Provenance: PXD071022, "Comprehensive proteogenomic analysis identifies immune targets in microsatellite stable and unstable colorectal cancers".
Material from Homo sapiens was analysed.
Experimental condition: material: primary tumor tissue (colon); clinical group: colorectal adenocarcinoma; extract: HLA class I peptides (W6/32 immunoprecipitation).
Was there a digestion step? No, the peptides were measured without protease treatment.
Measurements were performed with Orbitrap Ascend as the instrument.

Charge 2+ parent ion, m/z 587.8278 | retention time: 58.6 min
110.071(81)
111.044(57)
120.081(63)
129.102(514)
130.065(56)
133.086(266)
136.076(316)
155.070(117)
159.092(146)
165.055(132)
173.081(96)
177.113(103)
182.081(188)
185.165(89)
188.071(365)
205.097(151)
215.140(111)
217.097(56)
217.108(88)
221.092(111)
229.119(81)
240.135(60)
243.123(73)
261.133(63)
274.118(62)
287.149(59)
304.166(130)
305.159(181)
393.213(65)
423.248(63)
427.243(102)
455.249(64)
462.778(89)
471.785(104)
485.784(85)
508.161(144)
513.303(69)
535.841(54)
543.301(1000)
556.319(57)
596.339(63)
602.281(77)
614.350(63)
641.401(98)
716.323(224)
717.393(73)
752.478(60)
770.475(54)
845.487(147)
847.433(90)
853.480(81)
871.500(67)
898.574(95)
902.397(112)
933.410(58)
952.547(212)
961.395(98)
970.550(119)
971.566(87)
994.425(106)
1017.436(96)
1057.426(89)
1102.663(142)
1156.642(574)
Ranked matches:
1) ESIKGVKEVW - 99%
Mods: none
Elemental formula: C54H87N13O16
Precursor error: +1.4 ppm
Share of listed intensity explained: 17%
Source protein: Calcium uptake protein 2, mitochondrial (MICU2, Q8IYU8)
Neutral mass: 1173.641 Da
Residues the ladder does not order: E1-I3, G5-V6, K7-E8
Fragment ions:
952.547 b9-H2O+
205.097 y1+
845.487 y7+
159.092 immonium W
304.166 y2+
970.550 b9+
427.243 b8-H2O++
485.784 b9++
853.480 b8-H2O+
717.393 y6+
596.339 b6-H2O+
614.350 b6+
423.248 y7++